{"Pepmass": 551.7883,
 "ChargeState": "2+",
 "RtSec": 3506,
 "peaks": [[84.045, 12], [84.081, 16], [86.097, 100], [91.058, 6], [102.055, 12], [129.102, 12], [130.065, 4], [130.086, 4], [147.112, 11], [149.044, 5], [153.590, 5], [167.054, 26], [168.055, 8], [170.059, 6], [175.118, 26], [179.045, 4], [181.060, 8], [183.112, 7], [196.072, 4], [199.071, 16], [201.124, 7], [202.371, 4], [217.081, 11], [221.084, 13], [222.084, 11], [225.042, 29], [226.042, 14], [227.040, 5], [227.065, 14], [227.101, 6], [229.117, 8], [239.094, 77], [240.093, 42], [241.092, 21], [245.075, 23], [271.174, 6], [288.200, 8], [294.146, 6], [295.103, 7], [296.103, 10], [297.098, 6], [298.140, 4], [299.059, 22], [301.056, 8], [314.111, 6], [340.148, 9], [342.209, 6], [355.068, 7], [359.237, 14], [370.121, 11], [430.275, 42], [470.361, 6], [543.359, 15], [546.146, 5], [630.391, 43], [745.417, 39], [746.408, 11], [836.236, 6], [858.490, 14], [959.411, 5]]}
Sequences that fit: {"EDLDSLAAIR": "confident"}
PTMs: none
Formula: C46H79N13O18
Calculated monoisotopic mass: 1101.5666 Da
Precursor mass error: -4.1 ppm
Protein: Dipeptide epimerase (NITMOv2_1001, A0A0K2G907)
Measured neutral mass: 1101.562 Da
Order not shown by the fragments: E1-D2
Interpreted peaks: y1 = 175.118; y2 = 288.200; y3 = 359.237; y4 = 430.275; y5 = 543.359; y6 = 630.391; y7 = 745.417; y8 = 858.490; b2 = 245.075; y2-NH3 = 271.174; y3-NH3 = 342.209; b2-H2O = 227.065; b3-H2O = 340.148; a1 = 102.055; a2 = 217.081; internal SL-H2O = 183.112; internal SL = 201.124; internal DL = 229.117; imm E-H2O = 84.045; imm L/I = 86.097

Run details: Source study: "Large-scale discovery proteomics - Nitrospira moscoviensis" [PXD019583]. Material from Nitrospira moscoviensis was analysed. The sample: run type: fraction series; strain: M-1; genome: NZ_CP011801.1; material: cells; medium: NOB mineral salts medium with nitrite; setting: membrane bioreactor, steady state; extract: soluble protein fraction, high pH reversed-phase fractionated; fraction: high pH fraction 2. The digesting enzyme was trypsin. Note that the instrument was Q Exactive.